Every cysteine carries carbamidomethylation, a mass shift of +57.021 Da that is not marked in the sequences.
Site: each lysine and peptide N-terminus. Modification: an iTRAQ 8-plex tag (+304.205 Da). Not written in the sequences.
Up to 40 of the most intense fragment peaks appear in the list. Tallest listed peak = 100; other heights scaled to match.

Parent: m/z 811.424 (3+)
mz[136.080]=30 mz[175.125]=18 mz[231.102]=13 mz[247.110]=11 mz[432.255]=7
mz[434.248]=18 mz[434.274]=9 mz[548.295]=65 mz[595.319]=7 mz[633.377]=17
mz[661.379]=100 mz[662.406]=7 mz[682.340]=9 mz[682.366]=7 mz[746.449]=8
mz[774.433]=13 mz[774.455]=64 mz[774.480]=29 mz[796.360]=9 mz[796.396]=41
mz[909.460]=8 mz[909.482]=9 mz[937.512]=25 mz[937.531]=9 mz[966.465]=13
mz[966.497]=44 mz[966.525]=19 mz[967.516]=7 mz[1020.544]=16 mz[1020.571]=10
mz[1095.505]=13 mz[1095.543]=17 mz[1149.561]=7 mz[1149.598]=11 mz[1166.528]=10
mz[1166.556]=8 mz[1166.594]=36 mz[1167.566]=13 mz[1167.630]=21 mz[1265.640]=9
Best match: ENLLYTEVAEGINSYGVTR
Estimated confidence: near certain, 99%
Modified residues: only the fixed ones; Formula: C100[13C]7H170N27[15N]O36; Share of listed intensity explained: 64%; Bond coverage: 14 of 18; Measured neutral mass: 2431.250 Da
Matched peaks: 432.26 = y4 | 595.32 = y5 | 682.34 = y6 | 796.40 = y7 | 909.48 = y8 | 966.50 = y9 | 1095.54 = y10 | 1166.59 = y11 | 1265.64 = y12 | 434.25 = b1 | 548.30 = b2 | 661.38 = b3 | 774.46 = b4 | 937.53 = b5 | 1167.63 = b7 | 1149.56 = y11-NH3 | 1020.57 = b6-H2O | 1149.60 = b7-H2O | 633.38 = a3

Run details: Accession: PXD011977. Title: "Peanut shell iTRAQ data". The sample is from Arachis hypogaea. The sample: run type: fraction series; material: shell; extract: high-pH reversed-phase peptide fraction; itraq channels: mixed treatment conditions. Protease for the digest: trypsin. Acquisition instrument: TripleTOF 5600.